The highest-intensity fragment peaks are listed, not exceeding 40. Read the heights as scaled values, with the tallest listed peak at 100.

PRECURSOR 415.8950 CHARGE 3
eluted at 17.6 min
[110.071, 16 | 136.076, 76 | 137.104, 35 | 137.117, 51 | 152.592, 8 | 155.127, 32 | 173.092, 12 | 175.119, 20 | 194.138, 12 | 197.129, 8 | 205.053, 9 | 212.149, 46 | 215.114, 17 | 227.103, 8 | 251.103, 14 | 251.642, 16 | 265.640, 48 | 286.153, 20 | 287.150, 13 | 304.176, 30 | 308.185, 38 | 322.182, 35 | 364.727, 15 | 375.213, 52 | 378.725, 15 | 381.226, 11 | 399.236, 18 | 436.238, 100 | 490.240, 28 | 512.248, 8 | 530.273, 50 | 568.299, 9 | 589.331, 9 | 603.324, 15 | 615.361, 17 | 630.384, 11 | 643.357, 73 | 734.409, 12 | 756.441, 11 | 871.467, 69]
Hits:
1. HR(+10)PELIDYGK(+8)	0.99
Calculated monoisotopic mass: 1244.6632 Da
Error: -0.1 ppm
Share of listed intensity explained: 75%
Backbone bonds with an ion: 7 of 9
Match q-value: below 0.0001
Protein match: Alpha-actinin-1 (ACTN1, P12814)
Position in protein: 186-195
Measured neutral mass: 1244.663 Da
Order not fixed by the main ion series: H1-R2, P3-E4
Identified fragments: 155.13 -> y1+, 212.15 -> y2+, 375.21 -> y3+, 490.24 -> y4+, 603.32 -> y5+, 304.18 -> b2+, 152.59 -> b2++, 530.27 -> b4+, 265.64 -> b4++, 643.36 -> b5+, 322.18 -> b5++, 756.44 -> b6+, 378.73 -> b6++, 871.47 -> b7+, 436.24 -> b7++, 137.12 -> y1-H2O+, 194.14 -> y2-H2O+, 287.15 -> b2-NH3+, 615.36 -> a5+, 227.10 -> int(PE), 568.30 -> int(PELID), 110.07 -> H immonium, 136.08 -> Y immonium

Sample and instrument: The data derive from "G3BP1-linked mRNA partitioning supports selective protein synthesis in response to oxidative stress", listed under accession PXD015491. The sample was obtained from Homo sapiens. Recorded for this sample: strain: PC-3; material: cells; extract: streptavidin pull-down of APEX-biotinylated proteins; silac mix: light empty-vector APEX control and heavy APEX-G3BP1. Proteolytic enzyme: trypsin. MS2 spectra: HCD, acquired on Orbitrap Fusion Lumos.